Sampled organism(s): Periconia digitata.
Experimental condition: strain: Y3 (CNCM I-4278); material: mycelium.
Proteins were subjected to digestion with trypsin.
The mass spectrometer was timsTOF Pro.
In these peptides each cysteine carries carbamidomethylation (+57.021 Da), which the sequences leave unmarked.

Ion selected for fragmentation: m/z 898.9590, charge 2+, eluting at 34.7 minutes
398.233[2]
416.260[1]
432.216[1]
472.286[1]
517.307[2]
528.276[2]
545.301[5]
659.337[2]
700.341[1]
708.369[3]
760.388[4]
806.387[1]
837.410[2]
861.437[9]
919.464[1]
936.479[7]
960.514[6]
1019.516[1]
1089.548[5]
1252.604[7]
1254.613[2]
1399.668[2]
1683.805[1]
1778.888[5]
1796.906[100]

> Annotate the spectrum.
416.260 (y3) | 659.337 (y5) | 760.388 (y6) | 861.437 (y7) | 960.514 (y8) | 1089.548 (y9) | 1252.604 (y10) | 1399.668 (y11) | 700.341 (y11^2) | 1683.805 (y14) | 398.233 (b4) | 545.301 (b5) | 708.369 (b6) | 837.410 (b7) | 936.479 (b8) | 528.276 (b5-17) | 919.464 (b8-17) | 1019.516 (b9-18) | 517.307 (a5) | 1796.906 (precursor)

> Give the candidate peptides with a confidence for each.
IGNLFYEVTTDQIQR
Probability correct: 0.99

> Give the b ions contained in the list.
b4, b5, b6, b7 and b8.